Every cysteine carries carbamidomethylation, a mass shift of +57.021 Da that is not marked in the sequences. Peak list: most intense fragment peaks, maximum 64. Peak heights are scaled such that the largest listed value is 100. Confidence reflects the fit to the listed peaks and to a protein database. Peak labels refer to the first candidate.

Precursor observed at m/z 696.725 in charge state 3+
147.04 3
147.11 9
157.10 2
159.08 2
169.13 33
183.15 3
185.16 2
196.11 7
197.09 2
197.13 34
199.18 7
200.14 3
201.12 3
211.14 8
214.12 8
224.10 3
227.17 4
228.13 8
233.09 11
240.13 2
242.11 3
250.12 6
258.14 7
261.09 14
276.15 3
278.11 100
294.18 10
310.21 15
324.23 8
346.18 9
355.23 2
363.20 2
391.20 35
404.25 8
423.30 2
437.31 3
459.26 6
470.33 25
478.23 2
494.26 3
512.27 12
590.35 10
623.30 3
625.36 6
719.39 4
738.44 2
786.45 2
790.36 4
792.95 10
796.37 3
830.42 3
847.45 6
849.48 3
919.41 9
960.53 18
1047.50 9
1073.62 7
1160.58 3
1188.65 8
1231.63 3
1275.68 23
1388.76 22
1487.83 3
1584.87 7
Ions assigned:
ion	m/z
y1	147.11
int(PV-CO)	169.13
int(IP-CO)	183.15
int(PV)	197.13
int(II-CO)	199.18
int(NI-CO)	200.14
int(LS)	201.12
int(IP)	211.14
int(II)	227.17
int(NI)	228.13
a2	250.12
y2-H2O	258.14
b2-NH3	261.09
y2	276.15
b2	278.11
int(IPV)	310.21
int(IIP)	324.23
int(ILQ)	355.23
a3	363.20
b3	391.20
y3	404.25
int(IIPV)	423.30
int(PVLSD)	512.27
y5	590.35
int(PVLSDI)	625.36
y6	719.39
y14++	792.95
y7-NH3	830.42
y7	847.45
y15++	849.48
y8	960.53
y9	1073.62
y10	1188.65
y11	1275.68
y12	1388.76
y13	1487.83
Candidate peptides:
- YNIIPVLSDILQESVKEK (prob. 0.99)
Modified residues: none; Chemical formula: C95H158N22O30; Matched intensity: 75%; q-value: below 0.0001; From protein: V-type proton ATPase subunit H (Atp6v1h, Q8BVE3); Measured neutral mass: 2087.153 Da; Order not shown by the fragments: Y1-N2, S14-V15

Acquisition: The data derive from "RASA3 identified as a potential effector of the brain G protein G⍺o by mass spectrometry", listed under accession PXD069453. The sample derives from Mus musculus. Experimental condition: material: whole brain lysate immunoprecipitate; treatment: control IgG IP; extract: gel plug in-gel tryptic digest. Proteolytic enzyme: trypsin. Measured on Q Exactive Plus.